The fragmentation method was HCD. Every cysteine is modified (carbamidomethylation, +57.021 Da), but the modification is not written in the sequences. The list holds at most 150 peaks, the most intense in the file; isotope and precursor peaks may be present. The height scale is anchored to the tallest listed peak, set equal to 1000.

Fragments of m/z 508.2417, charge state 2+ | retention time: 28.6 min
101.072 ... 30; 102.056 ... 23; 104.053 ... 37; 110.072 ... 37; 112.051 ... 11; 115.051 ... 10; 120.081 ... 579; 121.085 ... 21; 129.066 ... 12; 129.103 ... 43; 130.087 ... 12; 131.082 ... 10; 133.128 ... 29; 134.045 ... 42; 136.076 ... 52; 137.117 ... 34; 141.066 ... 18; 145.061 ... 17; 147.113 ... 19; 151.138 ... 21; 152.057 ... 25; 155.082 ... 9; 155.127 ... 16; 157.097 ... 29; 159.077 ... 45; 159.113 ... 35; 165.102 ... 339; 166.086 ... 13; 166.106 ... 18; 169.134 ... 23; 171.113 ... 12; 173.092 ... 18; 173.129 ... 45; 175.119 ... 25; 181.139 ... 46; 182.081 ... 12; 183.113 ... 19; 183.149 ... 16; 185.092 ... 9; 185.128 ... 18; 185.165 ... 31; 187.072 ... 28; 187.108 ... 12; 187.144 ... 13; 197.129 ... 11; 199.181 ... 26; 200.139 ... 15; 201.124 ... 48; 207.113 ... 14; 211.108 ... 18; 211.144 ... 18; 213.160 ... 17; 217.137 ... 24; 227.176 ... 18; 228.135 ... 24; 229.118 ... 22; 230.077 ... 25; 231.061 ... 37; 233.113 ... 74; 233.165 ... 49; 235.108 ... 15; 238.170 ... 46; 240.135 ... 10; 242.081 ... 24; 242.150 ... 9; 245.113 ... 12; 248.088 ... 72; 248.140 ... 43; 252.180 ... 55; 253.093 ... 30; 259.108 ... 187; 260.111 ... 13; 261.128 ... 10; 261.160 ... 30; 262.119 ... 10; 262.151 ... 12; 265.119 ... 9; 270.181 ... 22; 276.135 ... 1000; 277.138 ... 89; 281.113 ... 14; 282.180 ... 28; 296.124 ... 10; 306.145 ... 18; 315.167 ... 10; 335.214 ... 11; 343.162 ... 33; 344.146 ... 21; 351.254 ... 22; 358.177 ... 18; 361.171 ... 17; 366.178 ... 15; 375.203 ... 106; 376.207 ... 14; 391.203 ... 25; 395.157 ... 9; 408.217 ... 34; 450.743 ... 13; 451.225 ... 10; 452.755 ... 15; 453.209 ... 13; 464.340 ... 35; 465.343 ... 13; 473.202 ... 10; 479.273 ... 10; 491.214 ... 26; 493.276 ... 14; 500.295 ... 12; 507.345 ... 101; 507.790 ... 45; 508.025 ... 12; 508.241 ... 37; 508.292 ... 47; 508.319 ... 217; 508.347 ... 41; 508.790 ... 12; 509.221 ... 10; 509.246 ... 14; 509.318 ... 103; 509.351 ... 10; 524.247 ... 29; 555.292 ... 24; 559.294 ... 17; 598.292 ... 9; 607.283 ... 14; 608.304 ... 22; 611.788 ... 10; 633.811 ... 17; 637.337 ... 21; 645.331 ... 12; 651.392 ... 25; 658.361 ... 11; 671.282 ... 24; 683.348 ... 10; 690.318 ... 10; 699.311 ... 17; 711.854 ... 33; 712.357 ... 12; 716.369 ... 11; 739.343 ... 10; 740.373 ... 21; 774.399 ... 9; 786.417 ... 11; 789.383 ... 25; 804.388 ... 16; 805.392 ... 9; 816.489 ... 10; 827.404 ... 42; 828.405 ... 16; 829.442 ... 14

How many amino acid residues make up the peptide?
8 residues long.

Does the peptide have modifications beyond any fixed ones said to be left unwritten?
Yes, the peptide has oxidation on M5.

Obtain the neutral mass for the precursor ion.
The value is 1014.469 Da, the product of (m/z − 1.00728) and 2.

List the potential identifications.
FQAFM[Oxidation]NNK (prob. 85%); alternatively other (prob. 15%)

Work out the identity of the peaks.
101.072 = immonium Q; 104.053 = immonium M; 120.081 = immonium F; 121.085 = immonium F iso1; 129.103 = y1-H2O; 130.087 = y1-NH3; 147.113 = y1; 248.140 = a2; 259.108 = b2-NH3; 260.111 = b2-NH3 iso1; 261.160 = y2; 276.135 = b2; 277.138 = b2 iso1; 358.177 = y3-NH3; 375.203 = y3; 376.207 = y3 iso1; 508.241 = parent^2

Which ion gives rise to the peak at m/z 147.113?
You are looking at y1 at m/z 147.113, which corresponds to the last residue (K), charge 1+.

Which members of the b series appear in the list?
b2.